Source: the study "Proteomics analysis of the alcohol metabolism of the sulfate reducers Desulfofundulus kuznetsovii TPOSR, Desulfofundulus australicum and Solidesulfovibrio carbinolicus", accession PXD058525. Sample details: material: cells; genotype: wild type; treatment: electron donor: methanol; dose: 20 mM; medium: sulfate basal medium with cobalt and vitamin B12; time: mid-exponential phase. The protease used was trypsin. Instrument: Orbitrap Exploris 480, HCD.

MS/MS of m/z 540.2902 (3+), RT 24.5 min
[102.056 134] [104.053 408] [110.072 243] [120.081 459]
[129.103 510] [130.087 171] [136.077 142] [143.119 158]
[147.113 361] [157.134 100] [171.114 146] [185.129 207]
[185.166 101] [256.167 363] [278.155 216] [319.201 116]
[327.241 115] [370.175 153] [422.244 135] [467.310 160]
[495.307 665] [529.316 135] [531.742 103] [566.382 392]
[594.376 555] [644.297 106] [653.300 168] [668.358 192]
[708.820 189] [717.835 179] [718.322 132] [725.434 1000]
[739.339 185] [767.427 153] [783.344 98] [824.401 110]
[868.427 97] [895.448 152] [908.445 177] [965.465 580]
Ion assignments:
* 129.103 = y1-H2O
* 120.081 = imm(F)
* 104.053 = imm(M)
* 147.113 = y1
* 110.072 = imm(H)
* 668.358 = y6
* 739.339 = b6
* 130.087 = y1-NH3
* 767.427 = y7
* 370.175 = b6^2+
* 136.077 = imm(Y)
* 319.201 = y3
Peptide matches:
  FSHVMHIVSYVTAK 0.90
Intensity explained: 32%
Backbone bonds with an ion: 5 of 13